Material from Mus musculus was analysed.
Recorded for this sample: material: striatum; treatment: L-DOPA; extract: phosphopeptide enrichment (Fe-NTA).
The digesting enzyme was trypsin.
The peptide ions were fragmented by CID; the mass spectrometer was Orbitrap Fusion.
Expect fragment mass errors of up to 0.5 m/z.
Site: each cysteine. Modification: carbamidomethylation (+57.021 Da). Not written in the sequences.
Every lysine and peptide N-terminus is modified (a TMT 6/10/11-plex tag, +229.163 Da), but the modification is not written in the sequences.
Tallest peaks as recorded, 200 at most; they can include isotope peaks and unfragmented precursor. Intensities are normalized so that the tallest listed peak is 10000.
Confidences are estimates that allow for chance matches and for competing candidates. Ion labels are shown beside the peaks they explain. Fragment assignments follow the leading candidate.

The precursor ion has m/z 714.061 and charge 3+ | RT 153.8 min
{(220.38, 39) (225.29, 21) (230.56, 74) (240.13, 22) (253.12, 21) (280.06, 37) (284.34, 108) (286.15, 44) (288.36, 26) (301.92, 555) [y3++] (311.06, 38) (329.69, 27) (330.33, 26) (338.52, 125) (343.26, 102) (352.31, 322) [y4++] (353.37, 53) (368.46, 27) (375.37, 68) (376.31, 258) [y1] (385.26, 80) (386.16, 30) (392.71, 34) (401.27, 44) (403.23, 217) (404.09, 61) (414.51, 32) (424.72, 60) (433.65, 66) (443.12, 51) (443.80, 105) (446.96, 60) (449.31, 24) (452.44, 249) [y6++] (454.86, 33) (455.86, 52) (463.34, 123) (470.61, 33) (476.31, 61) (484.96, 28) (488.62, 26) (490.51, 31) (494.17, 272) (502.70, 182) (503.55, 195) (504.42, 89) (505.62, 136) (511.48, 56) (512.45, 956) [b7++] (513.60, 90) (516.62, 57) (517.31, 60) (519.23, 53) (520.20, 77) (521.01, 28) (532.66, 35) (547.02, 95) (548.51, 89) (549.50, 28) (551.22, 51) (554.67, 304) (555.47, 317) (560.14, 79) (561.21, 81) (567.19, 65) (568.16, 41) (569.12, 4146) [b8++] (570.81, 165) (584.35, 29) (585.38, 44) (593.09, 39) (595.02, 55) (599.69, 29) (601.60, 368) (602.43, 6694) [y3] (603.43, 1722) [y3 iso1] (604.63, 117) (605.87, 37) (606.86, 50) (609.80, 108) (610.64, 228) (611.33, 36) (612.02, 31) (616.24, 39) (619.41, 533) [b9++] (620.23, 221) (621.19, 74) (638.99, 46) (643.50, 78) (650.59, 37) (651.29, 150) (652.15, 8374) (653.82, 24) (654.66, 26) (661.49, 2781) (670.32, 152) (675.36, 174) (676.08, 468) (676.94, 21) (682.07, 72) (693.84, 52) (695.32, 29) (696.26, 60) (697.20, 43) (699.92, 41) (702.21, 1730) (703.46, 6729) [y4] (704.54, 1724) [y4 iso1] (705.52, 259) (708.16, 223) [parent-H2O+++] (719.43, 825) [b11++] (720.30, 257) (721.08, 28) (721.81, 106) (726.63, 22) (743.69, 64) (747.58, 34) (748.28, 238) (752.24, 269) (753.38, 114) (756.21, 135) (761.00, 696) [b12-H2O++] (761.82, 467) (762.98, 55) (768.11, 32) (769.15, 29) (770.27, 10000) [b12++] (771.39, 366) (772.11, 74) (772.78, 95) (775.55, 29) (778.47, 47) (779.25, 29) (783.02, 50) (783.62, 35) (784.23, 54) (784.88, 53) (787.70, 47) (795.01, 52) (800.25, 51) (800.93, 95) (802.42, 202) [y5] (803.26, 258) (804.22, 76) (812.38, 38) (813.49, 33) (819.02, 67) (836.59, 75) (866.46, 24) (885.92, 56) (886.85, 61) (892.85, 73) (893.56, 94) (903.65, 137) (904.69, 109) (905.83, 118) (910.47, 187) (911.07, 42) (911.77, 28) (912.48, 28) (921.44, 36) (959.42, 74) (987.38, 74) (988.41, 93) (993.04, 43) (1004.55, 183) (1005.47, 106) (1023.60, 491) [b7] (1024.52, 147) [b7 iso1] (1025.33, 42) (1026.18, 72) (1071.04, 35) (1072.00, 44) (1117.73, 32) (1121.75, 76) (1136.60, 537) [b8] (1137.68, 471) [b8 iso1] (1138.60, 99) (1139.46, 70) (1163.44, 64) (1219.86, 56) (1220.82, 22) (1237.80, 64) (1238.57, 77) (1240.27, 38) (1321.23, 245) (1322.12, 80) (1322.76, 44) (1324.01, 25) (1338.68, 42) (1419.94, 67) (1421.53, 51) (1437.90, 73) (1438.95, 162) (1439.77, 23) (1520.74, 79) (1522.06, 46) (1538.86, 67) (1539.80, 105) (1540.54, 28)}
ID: GIS(ph)QTNLITTVTPEK
ID confidence: 60%
Lower-ranked matches: GISQT(ph)NLITTVTPEK 35%
The peaks do not settle the modification site.